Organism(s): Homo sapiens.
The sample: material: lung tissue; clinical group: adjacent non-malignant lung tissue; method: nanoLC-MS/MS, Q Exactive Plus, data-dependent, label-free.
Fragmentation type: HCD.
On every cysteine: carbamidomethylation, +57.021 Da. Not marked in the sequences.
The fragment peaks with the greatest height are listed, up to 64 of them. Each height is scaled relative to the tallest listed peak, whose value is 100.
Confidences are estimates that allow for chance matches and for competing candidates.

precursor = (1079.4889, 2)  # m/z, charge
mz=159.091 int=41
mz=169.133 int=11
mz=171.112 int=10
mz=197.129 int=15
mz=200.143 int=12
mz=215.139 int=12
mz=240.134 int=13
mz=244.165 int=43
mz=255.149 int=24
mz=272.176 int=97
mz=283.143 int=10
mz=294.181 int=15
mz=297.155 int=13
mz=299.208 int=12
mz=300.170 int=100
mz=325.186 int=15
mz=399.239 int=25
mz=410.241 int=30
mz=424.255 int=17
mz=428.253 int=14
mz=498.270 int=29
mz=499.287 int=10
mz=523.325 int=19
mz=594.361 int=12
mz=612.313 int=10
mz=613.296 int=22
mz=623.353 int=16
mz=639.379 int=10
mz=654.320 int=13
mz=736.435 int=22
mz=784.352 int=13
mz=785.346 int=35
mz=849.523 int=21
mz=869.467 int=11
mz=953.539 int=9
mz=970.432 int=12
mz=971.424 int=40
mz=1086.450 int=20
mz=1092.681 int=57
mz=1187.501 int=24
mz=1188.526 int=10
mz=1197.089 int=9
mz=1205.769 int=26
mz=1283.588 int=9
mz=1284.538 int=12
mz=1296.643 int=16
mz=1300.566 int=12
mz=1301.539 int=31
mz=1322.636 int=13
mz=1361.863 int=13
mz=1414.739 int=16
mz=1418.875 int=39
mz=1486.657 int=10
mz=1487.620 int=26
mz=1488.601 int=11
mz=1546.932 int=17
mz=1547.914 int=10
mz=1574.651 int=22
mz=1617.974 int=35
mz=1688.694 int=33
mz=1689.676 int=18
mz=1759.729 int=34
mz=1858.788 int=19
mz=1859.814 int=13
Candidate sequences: {"WLVANSWNTDWGDN[Deamidated]GFFK": "99%"}
Modified residues: deamidation on N14; Elemental formula: C102H132N24O29; Error: +1.9 ppm; Share of listed intensity explained: 46%; Protein match: Cathepsin B (CTSB, P07858); Protein positions: 294-311; Organism: Homo sapiens; Residues whose order the peaks leave open: W1-L2, G12-D13, G15-F16, F17-K18
Assignments: imm W = 159.09, internal-VA = 171.11, a2+ = 272.18, y2+ = 294.18, b2+ = 300.17, b3+ = 399.24, y4+ = 498.27, y5+ = 613.30, b6-NH3+ = 654.32, y7+ = 785.35, y8+ = 971.42, y9+ = 1086.45, y10+ = 1187.50, y11+ = 1301.54, y12+ = 1487.62, y13+ = 1574.65, y14+ = 1688.69, y15+ = 1759.73, y16+ = 1858.79